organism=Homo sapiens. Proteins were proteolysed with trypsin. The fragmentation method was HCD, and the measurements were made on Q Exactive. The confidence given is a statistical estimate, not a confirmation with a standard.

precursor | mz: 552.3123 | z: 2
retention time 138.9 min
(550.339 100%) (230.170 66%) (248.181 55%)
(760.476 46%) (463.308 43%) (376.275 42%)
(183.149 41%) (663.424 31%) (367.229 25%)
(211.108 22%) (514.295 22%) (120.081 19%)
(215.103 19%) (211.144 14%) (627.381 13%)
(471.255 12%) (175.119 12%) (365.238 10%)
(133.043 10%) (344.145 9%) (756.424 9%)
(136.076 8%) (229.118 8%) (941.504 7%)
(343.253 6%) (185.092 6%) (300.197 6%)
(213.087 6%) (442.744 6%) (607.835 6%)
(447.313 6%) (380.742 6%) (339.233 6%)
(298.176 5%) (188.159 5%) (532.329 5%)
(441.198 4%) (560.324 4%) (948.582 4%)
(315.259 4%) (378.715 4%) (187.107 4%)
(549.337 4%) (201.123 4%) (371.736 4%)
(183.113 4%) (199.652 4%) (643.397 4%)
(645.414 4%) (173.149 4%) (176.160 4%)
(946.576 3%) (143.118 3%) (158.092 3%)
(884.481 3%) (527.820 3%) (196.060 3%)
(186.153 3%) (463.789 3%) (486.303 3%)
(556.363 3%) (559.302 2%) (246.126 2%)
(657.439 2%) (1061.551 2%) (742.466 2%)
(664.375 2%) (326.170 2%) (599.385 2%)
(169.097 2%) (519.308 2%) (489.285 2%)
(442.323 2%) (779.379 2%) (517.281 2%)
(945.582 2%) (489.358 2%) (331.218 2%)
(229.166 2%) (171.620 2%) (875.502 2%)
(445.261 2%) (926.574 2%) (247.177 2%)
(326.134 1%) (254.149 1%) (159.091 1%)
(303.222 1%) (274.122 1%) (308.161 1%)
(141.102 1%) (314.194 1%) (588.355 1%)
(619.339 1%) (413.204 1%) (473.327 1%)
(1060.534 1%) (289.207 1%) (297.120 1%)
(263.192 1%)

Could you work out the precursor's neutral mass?
It comes to 1102.610 Da, via (m/z − 1.00728) × 2.

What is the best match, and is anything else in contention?
[Acetyl]-SVDPLSSK[TMT6plex], probability 99%

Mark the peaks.
201.123 = a2, 211.108 = b2-H2O, 229.118 = b2, 230.170 = tag ion, 298.176 = internal-PLS, 326.134 = b3-H2O, 326.170 = internal-DPL, 344.145 = b3, 371.736 = y5-H2O++, 376.275 = y1, 380.742 = y5++, 413.204 = a4, 441.198 = b4, 463.308 = y2, 532.329 = y3-H2O, 550.339 = y3, 645.414 = y4-H2O, 663.424 = y4, 742.466 = y5-H2O, 760.476 = y5, 875.502 = y6

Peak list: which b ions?
b2, b3 and b4.

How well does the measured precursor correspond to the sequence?
From the calculated m/z, 552.3109, an error of +2.5 ppm follows.

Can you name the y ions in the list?
y1, y2, y3, y4, y5 and y6.

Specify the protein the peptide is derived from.
Transcription factor MafF (MAFF, Q9ULX9), residues 2 to 9.